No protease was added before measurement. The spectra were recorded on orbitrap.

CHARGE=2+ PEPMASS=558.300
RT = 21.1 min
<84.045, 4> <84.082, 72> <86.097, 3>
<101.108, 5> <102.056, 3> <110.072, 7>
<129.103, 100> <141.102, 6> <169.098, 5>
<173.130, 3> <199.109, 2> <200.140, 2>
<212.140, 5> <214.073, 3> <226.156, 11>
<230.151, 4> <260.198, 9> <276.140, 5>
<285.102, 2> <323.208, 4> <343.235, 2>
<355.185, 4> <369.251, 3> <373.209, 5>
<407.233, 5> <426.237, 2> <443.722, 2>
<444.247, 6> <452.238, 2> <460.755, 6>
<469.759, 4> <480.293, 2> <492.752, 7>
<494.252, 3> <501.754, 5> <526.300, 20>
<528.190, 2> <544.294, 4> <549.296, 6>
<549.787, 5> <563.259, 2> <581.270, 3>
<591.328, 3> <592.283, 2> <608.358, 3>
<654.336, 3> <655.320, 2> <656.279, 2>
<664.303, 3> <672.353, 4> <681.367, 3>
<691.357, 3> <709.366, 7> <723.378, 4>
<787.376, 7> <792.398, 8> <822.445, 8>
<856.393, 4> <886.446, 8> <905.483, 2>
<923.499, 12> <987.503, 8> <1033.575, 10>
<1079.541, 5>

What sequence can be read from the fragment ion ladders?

Since the precursor at m/z 558.300 has charge 2+, its neutral mass is 1114.585 Da.

y ions: C-terminus first, starting mass water plus a proton (19.018):
y2 260.198: +241.180 = a gap, perhaps K + L/I
y3 407.233: +147.035 = M(+15.99)
y4 544.294: +137.061 = H
y5 672.353: +128.059 = Q
y6 787.376: +115.023 = D
y7 886.446: +99.070 = V
y8 987.503: +101.057 = T
Gap from the last y ion to MH+: 128.09 = K

b ladder, starting at 1.007 for a proton, read from the N-terminus:
b2 230.151: +229.144 = a gap, perhaps K + T
b4 444.247: +214.096 = a gap, perhaps D + V
b6 709.366: +265.119 = a gap, perhaps H + Q
b7 856.393: +147.027 = M(+15.99)
Gap between the last b ion and the whole peptide (MH+, less water): 241.19 = a gap, perhaps K + L/I

Result: KTVDQHM[Oxidation][241.180 Da], incomplete where a mass is shown.

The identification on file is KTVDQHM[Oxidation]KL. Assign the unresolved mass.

KL weighs 241.179, for the gap of 241.180.
The peptide's calculated mass is 1114.580 Da.

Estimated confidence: 0.99
Annotation: immonium Q-NH3 = 84.05, immonium K-NH3 = 84.08, immonium L/I = 86.10, a1 = 101.11, immonium H = 110.07, b2-H2O = 212.14, b2 = 230.15, y2 = 260.20, y3-CH4SO = 343.24, b6^2 = 355.19, y3 = 407.23, b4-H2O = 426.24, y7^2 = 443.72, b4 = 444.25, y4-CH4SO = 480.29, b8^2 = 492.75, y8^2 = 494.25, precursor-CH4SO^2 = 526.30, int. DQHM[Oxidation] = 528.19, y4 = 544.29, precursor-H2O^2 = 549.30, precursor-NH3^2 = 549.79, y5-NH3 = 655.32, y5 = 672.35, a6 = 681.37, b6-H2O = 691.36, b6 = 709.37, y6-CH4SO = 723.38, y6 = 787.38, b7-CH4SO = 792.40, y7-CH4SO = 822.45, b7 = 856.39, y7 = 886.45, y8-CH4SO = 923.50, y8 = 987.50